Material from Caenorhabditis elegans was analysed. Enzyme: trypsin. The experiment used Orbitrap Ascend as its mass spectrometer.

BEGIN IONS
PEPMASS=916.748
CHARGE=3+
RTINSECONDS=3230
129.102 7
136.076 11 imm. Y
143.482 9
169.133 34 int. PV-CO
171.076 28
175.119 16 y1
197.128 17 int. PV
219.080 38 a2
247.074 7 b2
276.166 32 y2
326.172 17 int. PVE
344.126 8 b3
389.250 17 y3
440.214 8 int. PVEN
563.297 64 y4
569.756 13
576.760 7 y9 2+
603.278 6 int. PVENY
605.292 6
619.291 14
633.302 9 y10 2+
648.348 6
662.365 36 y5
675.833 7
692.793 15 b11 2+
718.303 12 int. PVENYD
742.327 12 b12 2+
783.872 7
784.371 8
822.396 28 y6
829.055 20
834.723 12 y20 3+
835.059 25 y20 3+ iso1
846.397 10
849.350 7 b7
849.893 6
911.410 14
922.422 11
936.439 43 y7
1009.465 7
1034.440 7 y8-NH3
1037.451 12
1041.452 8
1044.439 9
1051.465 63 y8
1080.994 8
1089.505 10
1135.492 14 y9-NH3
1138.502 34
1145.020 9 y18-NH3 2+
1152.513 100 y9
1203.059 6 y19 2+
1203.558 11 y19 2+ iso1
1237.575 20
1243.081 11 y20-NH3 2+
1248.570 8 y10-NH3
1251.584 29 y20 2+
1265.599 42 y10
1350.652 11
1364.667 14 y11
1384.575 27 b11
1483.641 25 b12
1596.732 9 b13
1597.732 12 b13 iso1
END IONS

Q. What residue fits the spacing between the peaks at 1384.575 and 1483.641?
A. Gap: 99.066 | Match: valine (V) | Residue mass: 99.068

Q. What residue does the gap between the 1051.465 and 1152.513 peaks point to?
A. Gap of 101.048 observed, consistent with residue mass 101.048 for threonine (T).

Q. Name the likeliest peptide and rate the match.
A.
1. DMPVENYDKYEVLTDNC(+57.02)VC(+71.04)ITR	good, 90%